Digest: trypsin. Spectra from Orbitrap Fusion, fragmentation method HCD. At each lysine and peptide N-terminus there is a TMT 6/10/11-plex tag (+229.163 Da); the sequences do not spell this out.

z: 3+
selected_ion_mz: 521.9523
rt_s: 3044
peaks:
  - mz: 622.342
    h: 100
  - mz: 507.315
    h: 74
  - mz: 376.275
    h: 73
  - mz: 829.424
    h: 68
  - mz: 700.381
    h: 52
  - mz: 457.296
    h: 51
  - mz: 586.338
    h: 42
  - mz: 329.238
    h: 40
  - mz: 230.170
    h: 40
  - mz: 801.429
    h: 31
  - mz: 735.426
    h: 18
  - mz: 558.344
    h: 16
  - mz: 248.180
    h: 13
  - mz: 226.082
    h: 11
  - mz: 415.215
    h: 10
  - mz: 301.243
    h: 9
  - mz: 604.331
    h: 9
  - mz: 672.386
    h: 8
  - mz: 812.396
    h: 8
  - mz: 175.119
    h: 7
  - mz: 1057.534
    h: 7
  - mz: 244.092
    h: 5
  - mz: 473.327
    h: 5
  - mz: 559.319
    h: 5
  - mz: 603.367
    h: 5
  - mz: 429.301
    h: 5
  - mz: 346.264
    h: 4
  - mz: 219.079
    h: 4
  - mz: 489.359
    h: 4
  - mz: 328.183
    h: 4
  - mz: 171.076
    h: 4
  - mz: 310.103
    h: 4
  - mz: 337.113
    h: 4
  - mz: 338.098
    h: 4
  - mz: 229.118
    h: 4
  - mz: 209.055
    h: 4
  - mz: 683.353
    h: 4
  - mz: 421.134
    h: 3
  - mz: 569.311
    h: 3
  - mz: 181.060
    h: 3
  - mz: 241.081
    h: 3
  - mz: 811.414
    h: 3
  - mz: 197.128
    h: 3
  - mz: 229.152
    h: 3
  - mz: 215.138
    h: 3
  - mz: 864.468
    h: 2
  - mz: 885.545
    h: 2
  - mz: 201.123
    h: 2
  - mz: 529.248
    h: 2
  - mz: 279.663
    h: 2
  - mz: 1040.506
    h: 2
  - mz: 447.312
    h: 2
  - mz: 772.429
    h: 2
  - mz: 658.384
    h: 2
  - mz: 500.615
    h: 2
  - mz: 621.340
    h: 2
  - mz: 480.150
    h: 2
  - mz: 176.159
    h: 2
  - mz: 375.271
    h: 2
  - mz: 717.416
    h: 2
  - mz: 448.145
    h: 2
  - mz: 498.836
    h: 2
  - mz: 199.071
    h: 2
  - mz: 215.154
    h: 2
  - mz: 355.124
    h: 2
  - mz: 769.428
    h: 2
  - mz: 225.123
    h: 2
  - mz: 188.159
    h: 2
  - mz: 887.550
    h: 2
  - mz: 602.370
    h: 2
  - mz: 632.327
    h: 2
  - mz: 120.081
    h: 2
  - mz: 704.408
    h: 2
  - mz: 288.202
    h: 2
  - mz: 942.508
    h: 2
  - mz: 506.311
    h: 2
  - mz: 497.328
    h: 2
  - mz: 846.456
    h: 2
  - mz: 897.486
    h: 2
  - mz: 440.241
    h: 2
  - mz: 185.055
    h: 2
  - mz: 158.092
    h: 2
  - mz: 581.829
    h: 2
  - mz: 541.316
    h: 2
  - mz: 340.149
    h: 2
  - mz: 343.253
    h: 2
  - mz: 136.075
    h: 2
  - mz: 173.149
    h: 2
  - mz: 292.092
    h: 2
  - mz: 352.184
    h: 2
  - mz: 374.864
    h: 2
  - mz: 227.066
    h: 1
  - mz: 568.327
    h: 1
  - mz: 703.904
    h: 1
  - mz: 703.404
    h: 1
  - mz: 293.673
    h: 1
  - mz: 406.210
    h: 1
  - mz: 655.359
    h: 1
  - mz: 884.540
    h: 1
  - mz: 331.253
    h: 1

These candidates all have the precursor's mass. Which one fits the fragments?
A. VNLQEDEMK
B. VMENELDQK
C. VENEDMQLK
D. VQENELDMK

D, sequence VQENELDMK. In terms of matched b and y ions, the counts are 4 for A, 2 for B, 3 for C and 12 for D.

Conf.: 0.99
Peak labels: int(LD-CO) at 201.123; int(EN-H2O) at 226.082; int(LD) at 229.118; intact tag at 230.170; int(EN) at 244.092; a1 at 301.243; b1 at 329.238; y1 at 376.275; a2 at 429.301; b2 at 457.296; y2 at 507.315; a3 at 558.344; b3-H2O at 568.327; b3-NH3 at 569.311; b3 at 586.338; y3-H2O at 604.331; y3 at 622.342; a4 at 672.386; b4-NH3 at 683.353; b4 at 700.381; y4-H2O at 717.416; y4 at 735.426; a5 at 801.429; b5-H2O at 811.414; b5-NH3 at 812.396; b5 at 829.424; y5-H2O at 846.456; y5 at 864.468; b6 at 942.508; b7-NH3 at 1040.506; b7 at 1057.534